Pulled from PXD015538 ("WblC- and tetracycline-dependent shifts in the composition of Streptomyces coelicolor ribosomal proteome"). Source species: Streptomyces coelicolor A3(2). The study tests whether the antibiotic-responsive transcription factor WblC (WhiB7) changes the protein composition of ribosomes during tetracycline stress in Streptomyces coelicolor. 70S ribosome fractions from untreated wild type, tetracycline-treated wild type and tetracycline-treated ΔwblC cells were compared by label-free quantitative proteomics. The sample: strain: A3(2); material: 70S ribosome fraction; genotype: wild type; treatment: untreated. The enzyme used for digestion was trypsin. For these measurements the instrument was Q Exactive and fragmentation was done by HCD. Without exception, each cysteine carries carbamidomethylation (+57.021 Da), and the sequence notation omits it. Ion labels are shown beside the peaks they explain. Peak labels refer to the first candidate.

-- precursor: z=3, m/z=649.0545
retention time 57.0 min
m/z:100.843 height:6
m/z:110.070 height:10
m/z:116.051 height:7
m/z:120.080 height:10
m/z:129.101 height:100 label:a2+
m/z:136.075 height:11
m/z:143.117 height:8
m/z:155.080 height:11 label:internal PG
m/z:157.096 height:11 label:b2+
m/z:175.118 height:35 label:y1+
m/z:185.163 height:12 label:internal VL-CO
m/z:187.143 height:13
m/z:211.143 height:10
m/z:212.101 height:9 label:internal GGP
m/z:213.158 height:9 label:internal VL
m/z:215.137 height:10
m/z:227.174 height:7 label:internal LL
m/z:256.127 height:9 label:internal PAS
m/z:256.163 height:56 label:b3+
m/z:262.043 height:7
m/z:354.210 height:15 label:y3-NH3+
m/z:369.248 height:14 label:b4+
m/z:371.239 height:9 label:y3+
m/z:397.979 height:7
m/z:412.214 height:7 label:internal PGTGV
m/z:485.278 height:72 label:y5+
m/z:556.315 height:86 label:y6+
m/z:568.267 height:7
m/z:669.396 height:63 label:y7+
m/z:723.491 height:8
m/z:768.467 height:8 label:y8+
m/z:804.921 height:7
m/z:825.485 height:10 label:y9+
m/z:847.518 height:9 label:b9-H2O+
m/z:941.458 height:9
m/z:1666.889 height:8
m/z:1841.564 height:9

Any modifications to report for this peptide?
No reportable modification.

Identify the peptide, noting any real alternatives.
GVVLLKPASPGTGVIAGGPVR (very strong, 99%)

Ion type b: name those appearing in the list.
b2, b3 and b4.